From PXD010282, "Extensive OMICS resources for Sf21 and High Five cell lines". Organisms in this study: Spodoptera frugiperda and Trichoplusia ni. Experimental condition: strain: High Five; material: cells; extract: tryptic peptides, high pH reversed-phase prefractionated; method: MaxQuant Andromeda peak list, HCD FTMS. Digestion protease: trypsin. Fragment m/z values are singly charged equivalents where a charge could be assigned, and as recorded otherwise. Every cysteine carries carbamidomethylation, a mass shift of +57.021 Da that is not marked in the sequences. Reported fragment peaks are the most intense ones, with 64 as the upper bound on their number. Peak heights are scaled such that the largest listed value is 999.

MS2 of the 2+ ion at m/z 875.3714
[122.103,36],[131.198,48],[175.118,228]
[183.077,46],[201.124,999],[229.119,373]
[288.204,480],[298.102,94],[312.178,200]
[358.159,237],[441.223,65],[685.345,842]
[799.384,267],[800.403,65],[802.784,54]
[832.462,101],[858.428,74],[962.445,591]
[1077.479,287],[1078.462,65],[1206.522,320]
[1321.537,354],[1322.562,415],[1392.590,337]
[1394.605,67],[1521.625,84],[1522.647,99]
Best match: DIEADEDYNPFEHR 0.99
Mods: none
Error: +0.3 ppm
Order not shown by the fragments: D1-I2, P10-F11
Fragment annotation:
y1: 175.118
a2: 201.124
b2: 229.119
y2: 312.178
b3: 358.159
y3: 441.223
y5: 685.345
y6: 799.384
y7: 962.445
y8: 1077.479
y9: 1206.522
y10: 1321.537
y11: 1392.590
y12: 1521.625